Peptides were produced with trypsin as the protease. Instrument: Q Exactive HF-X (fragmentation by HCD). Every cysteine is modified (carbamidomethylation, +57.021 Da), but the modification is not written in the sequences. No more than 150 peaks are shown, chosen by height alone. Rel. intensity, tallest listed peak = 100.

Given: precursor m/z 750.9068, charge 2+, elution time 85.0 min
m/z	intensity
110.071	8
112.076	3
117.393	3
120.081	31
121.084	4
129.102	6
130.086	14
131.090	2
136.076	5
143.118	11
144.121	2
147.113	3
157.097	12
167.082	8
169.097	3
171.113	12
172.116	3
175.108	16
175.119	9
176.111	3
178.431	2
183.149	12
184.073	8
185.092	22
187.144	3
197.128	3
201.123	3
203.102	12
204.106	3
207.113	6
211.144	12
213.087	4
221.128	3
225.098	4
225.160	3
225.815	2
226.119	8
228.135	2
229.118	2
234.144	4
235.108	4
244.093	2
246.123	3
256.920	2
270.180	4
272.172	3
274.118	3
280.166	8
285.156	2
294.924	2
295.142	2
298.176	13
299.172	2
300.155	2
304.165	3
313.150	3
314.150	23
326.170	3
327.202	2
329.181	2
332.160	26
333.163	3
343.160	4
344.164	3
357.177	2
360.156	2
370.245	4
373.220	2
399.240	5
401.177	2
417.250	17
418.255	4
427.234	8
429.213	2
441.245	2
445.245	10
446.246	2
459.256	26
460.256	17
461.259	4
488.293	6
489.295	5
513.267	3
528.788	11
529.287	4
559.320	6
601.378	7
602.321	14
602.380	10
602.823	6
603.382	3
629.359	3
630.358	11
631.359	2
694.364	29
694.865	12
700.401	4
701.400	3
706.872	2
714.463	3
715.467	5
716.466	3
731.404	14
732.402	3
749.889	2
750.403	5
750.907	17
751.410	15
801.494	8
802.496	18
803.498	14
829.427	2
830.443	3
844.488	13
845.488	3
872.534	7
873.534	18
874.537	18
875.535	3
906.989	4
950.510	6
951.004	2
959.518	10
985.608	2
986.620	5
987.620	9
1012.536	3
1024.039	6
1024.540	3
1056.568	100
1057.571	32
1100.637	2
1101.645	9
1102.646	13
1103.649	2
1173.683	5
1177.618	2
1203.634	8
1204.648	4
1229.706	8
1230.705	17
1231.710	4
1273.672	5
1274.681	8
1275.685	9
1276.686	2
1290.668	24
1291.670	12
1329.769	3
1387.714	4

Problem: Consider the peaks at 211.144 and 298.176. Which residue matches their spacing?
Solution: The gap is 87.032, which matches serine (S), residue mass 87.032.

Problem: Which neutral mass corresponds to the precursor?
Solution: (m/z − 1.00728) × 2 = 1499.799 Da.

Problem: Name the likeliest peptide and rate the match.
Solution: {"IPSFPDLTAVSTPR": "99%"}

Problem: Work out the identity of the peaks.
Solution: 175.119 -> y1, 272.172 -> y2, 373.220 -> y3, 559.320 -> y5, 630.358 -> y6, 731.404 -> y7, 844.488 -> y8, 959.518 -> y9, 1056.568 -> y10, 528.788 -> y10^2+, 1203.634 -> y11, 602.321 -> y11^2+, 1290.668 -> y12, 1387.714 -> y13, 694.364 -> y13^2+, 211.144 -> b2, 298.176 -> b3, 445.245 -> b4, 280.166 -> b3-18, 427.234 -> b4-18, 183.149 -> a2, 270.180 -> a3, 417.250 -> a4, 750.907 -> prec^2+, 314.150 -> internal PSF-18, 326.170 -> internal PDL, 332.160 -> internal PSF, 360.156 -> internal FPD, 429.213 -> internal PSFP, 120.081 -> F immonium, 121.084 -> F immonium 13C, 333.163 -> internal PSF 13C, 418.255 -> a4 13C, 446.246 -> b4 13C, 529.287 -> y10^2+ 13C, 602.823 -> y11^2+ 13C, 631.359 -> y6 13C, 694.865 -> y13^2+ 13C, 732.402 -> y7 13C, 751.410 -> prec^2+ 13C, 845.488 -> y8 13C, 1057.571 -> y10 13C, 1291.670 -> y12 13C
Likely also present: TTFSSLLSHPAYIEAGLPQSK, 3+, precursor 749.73. Ions: 147.113 -> y1, 203.102 -> b2, 234.144 -> y2, 459.256 -> y4, 629.359 -> y6, 700.401 -> y7, 750.403 -> b7, 1273.672 -> y12